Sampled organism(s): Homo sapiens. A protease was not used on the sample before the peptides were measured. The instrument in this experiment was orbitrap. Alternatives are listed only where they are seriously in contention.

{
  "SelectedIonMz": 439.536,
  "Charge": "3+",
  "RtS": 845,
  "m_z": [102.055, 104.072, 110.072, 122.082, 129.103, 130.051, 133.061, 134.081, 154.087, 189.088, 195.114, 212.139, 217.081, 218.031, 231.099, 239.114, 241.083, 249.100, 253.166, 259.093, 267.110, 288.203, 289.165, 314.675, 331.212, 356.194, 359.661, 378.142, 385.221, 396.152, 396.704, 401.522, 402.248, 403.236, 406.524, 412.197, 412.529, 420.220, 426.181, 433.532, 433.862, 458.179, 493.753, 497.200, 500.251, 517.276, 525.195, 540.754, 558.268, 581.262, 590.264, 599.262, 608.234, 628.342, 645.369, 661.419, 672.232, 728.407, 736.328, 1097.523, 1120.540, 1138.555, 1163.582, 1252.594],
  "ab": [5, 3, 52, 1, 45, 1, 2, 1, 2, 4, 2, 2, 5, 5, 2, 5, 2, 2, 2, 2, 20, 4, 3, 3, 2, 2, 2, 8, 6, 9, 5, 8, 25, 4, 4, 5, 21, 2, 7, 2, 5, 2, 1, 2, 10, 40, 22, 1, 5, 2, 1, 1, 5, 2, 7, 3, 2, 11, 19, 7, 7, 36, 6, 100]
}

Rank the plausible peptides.
HEEEM(ox)KDLRN
Probability: 99%

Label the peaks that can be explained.
102.055 is immonium E; 110.072 is immonium H; 133.061 is y1; 231.099 is int(EE-CO); 239.114 is a2; 241.083 is int(EE-H2O); 249.100 is b2-H2O; 259.093 is int(EE); 267.110 is b2; 289.165 is y2; 314.675 is y5-NH3^2+; 378.142 is b3-H2O; 385.221 is y3-NH3; 396.152 is b3; 396.704 is y6^2+; 402.248 is y3; 433.532 is prec-H2O^3+; 433.862 is prec-NH3^3+; 458.179 is b7^2+; 497.200 is a4; 500.251 is y4-NH3; 517.276 is y4; 525.195 is b4; 558.268 is y9-CH4SO^2+; 581.262 is y9-H2O^2+; 590.264 is y9^2+; 608.234 is b5-CH4SO; 628.342 is y5-NH3; 645.369 is y5; 672.232 is b5; 728.407 is y6-CH4SO; 736.328 is b6-CH4SO; 1120.540 is b9-CH4SO

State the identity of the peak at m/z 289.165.
Ion: y2. m/z: 289.165. Corresponds to the last 2 residues (RN), charge 1+.

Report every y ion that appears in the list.
y1, y2, y3, y4, y5, y6 and y9.